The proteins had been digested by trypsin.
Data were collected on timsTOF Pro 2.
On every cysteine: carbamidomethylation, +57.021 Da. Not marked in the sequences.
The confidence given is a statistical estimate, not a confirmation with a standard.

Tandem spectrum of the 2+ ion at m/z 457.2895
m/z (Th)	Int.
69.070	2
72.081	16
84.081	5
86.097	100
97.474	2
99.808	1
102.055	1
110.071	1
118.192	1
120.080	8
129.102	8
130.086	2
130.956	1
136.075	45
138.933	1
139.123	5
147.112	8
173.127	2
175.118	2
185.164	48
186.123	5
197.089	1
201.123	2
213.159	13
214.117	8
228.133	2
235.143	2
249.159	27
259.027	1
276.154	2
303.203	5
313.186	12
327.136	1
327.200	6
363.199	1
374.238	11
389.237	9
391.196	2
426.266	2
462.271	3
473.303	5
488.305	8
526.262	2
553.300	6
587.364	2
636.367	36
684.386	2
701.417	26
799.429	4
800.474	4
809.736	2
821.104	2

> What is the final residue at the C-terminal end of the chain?
K (lysine).

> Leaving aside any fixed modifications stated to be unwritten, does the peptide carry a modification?
No reportable modification.

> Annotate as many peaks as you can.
[(147.112, "y1"), (276.154, "y2"), (389.237, "y3"), (488.305, "y4"), (587.364, "y5"), (701.417, "y6"), (800.474, "y7"), (213.159, "b2"), (327.200, "b3"), (426.266, "b4"), (129.102, "y1-H2O"), (130.086, "y1-NH3"), (684.386, "y6-NH3"), (185.164, "a2"), (186.123, "internal VN-CO"), (214.117, "internal VN"), (313.186, "internal VNV"), (72.081, "imm(V)"), (84.081, "imm(K-NH3)"), (86.097, "imm(L/I)"), (102.055, "imm(E)")]

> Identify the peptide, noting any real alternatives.
IVNVVLEK [near certain]
Probably co-isolated: LYYVAGVK, 2+, precursor 456.76. Ions: y3 303.203, y4 374.238, y5 473.303, y6 636.367, y7 799.429